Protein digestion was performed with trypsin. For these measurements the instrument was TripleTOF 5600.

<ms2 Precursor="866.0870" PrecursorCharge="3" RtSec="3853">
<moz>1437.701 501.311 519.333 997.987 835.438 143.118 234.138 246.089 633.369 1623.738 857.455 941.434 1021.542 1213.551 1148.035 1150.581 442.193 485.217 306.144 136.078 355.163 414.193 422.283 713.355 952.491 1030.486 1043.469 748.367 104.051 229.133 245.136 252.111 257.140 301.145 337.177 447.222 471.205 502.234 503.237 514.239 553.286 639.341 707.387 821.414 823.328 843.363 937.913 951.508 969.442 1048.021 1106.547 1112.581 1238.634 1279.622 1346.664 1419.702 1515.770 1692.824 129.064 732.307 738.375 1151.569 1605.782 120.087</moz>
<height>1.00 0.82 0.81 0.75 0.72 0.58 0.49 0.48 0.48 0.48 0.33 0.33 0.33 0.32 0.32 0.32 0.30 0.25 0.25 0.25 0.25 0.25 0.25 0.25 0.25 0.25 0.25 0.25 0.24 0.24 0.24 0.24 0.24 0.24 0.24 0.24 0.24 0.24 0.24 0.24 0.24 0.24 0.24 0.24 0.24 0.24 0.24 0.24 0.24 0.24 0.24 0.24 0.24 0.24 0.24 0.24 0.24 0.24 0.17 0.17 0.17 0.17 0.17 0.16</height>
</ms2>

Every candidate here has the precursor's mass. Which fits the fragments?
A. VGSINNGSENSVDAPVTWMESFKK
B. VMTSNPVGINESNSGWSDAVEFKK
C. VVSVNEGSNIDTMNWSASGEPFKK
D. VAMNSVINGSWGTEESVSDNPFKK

Choose D, VAMNSVINGSWGTEESVSDNPFKK.

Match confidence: 0.99
Annotated peaks: y3 = 422.283, y4 = 519.333, y5 = 633.369, y7 = 835.438, y9 = 1021.542, y10 = 1150.581, y11 = 1279.622, y13 = 1437.701, y14 = 1623.738, y17²⁺ = 941.434, y18²⁺ = 997.987, y21²⁺ = 1148.035, y22²⁺ = 1213.551, b5 = 503.237, y13-H2O = 1419.702, y14-H2O = 1605.782, y15-H2O = 1692.824, b5-H2O = 485.217, a2 = 143.118, M immonium = 104.051